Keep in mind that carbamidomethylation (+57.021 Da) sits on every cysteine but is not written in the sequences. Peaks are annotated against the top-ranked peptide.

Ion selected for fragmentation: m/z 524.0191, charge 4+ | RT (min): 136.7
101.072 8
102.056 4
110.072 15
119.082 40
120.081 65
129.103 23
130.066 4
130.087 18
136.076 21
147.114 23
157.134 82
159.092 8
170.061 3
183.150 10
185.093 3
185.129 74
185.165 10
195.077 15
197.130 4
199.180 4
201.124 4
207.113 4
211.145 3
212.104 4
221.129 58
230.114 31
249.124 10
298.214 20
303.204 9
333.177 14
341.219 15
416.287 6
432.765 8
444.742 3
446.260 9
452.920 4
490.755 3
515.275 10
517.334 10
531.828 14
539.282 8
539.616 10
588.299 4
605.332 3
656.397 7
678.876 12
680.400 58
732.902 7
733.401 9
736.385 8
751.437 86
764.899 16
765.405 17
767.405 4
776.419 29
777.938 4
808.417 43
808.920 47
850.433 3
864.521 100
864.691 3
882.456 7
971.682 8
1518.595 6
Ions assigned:
147.114 y1 +K
333.177 y3 +GE
446.260 y4 +L
656.397 y6 +PL
531.828 y9^2+ +HRL
678.876 y11^2+ +FM(+15.99)
452.920 y11^3+
736.385 y12^2+ +D
764.899 y13^2+ +G
808.417 y14^2+ +S
539.282 y14^3+
588.299 y15^3+ +F
230.114 b2 +TQ
129.103 y1-H2O
130.087 y1-NH3
130.066 y2-NH3^2+
732.902 y13-CH4SO^2+
776.419 y14-CH4SO^2+
212.104 b2-H2O
101.072 imm Q
102.056 imm E
110.072 imm H
120.081 imm F
539.616 y14^3+ iso1
733.401 y13-CH4SO^2+ iso1
765.405 y13^2+ iso1
808.920 y14^2+ iso1
Ranking: {"TQTFSGDFM(+15.99)HRLPLLGEK": 0.99}
PTMs: oxidation on M9
Error: +2.9 ppm
Backbone bonds with an ion: 11 of 17
Taxon: Homo sapiens

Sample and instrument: Sample organism: Homo sapiens. The sample: method: Q Exactive, LC-MS/MS. Digestion: trypsin. Note that fragmentation was by HCD.